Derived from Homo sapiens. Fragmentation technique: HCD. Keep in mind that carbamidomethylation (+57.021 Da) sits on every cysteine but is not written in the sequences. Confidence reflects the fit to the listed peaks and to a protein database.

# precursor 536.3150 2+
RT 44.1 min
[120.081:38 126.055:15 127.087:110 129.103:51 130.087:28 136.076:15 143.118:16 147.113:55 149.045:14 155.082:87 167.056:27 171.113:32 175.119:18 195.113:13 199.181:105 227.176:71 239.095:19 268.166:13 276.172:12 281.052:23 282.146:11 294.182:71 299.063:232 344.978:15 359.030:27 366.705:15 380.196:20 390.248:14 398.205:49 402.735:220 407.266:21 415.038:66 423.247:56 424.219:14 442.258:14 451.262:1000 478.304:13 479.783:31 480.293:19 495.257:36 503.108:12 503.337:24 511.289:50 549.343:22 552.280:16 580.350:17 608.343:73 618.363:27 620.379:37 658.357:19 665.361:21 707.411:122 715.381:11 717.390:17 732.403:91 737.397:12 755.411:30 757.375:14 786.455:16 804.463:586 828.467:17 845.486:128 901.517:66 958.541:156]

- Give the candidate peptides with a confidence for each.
  * IGPPSAAAIFK, confident, 99%

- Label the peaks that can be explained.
  147.113,y1 +K
294.182,y2 +F
407.266,y3 +I
478.304,y4 +A
549.343,y5 +A
620.379,y6 +A
707.411,y7 +S
804.463,y8 +P
402.735,y8++
901.517,y9 +P
451.262,y9++
958.541,y10 +G
171.113,b2 +IG
268.166,b3 +P
665.361,b8
129.103,y1-H2O
130.087,y1-NH3
276.172,y2-H2O
786.455,y8-H2O
442.258,y9-H2O++
143.118,a2
127.087,int GP-CO
155.082,int GP
195.113,int PP
282.146,int PPS
398.205,int PSAAA
424.219,int PPSAA
495.257,int PPSAAA
511.289,int PSAAAI
120.081,imm F

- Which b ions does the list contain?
  b2, b3 and b8.